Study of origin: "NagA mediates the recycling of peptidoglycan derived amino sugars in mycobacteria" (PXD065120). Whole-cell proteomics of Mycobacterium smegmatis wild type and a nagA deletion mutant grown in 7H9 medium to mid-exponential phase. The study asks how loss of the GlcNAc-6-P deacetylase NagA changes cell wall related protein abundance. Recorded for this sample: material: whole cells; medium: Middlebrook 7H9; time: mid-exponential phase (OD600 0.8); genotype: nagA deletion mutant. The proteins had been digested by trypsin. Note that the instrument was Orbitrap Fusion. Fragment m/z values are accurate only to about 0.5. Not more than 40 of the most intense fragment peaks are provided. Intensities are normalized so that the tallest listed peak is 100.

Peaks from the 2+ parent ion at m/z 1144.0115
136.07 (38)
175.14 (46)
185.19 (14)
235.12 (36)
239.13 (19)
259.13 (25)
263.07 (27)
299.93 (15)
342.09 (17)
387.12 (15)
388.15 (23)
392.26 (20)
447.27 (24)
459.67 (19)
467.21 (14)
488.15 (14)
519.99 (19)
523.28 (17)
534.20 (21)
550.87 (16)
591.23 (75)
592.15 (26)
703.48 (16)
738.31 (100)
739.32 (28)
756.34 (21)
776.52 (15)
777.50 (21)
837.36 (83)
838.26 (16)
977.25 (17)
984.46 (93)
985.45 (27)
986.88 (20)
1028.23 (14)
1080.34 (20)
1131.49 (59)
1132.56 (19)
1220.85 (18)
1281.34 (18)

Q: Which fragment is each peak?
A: y1 at 175.14; y5 at 447.27; y6 at 534.20; y7 at 591.23; y8 at 738.31; y9 at 837.36; y10 at 984.46; y11 at 1131.49; b2 at 263.07; b3 at 392.26; a2 at 235.12; y7 M+1 at 592.15; y8 M+1 at 739.32; y9 M+1 at 838.26; y10 M+1 at 985.45; y11 M+1 at 1132.56

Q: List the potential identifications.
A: YVEEM[+15.9949]GGM[+15.9949]NLFFVFGSGGSAR
Posterior probability: 0.99

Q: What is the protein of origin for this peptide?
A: Branched-chain-amino-acid aminotransferase (ilvE, A0R066), residues 237 to 257.

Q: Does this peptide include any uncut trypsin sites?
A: There are none.

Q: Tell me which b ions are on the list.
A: b2 and b3.

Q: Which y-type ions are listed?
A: y1, y5, y6, y7, y8, y9, y10 and y11.